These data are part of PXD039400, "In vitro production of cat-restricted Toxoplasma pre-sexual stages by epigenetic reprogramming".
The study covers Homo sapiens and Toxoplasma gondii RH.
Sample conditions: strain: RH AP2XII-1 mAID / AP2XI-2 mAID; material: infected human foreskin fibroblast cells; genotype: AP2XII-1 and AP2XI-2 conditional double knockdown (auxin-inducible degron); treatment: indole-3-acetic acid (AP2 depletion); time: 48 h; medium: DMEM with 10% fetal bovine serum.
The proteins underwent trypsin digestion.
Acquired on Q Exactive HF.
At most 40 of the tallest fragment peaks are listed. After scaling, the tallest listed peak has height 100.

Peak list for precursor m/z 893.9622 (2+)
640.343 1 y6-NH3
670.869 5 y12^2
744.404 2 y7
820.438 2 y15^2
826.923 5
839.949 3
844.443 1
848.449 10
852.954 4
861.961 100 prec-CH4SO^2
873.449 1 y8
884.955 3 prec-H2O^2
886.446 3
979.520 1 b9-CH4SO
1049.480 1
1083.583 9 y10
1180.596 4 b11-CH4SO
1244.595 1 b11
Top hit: M[+15.9949]LGETRPLESNPGTLR
Reliability: high, 90%
Also possible: none
Modifications: oxidation on M1; Elemental formula: C74H127N23O26S; Monoisotopic mass: 1785.9043 Da; Bonds covered: 6 of 15; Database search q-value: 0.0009; Protein's organism: Toxoplasma gondii; Residues the ladder does not order: L2-E4, T5-R6, P7-L8, S10-N11, P12-R16